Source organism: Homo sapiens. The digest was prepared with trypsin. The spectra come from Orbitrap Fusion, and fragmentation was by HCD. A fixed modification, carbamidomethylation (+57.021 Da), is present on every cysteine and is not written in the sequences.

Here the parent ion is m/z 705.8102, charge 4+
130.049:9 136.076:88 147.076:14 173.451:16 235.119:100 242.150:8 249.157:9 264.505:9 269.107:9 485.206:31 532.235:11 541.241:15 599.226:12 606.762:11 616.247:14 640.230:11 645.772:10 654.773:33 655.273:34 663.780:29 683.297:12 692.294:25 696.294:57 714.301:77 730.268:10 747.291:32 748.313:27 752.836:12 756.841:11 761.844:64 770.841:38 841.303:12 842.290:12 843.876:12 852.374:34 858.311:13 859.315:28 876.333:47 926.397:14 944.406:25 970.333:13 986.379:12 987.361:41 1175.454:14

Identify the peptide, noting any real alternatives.
#1 HPSWMAAYHMNTIYLQEMMHSNQ (99%)

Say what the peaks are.
y1-17 = 130.049 | imm Y = 136.076 | y1 = 147.076 | b2 = 235.119 | internal-LQ = 242.150 | internal-HM = 269.107 | y4 = 485.206 | b9-18^2+ = 532.235 | b9^2+ = 541.241 | y5-17 = 599.226 | b10^2+ = 606.762 | y5 = 616.247 | b11-18^2+ = 654.773 | b11-17^2+ = 655.273 | b11^2+ = 663.780 | b6-18 = 692.294 | b12^2+ = 714.301 | y6-17 = 730.268 | y6 = 747.291 | b13-18^2+ = 761.844 | b13^2+ = 770.841 | b14^2+ = 852.374 | y7-18 = 858.311 | y7-17 = 859.315 | y7 = 876.333 | b8-18 = 926.397 | b8 = 944.406 | y8-18 = 986.379 | y8-17 = 987.361

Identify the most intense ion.
The ion b2 accounts for m/z 235.119: the first 2 residues (HP), charge 1+.

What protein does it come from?
Probable ATP-dependent RNA helicase DDX20 (DDX20, Q9UHI6), residues 802 to 824.

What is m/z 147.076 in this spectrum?
The ion y1 accounts for m/z 147.076: the last residue (Q), charge 1+.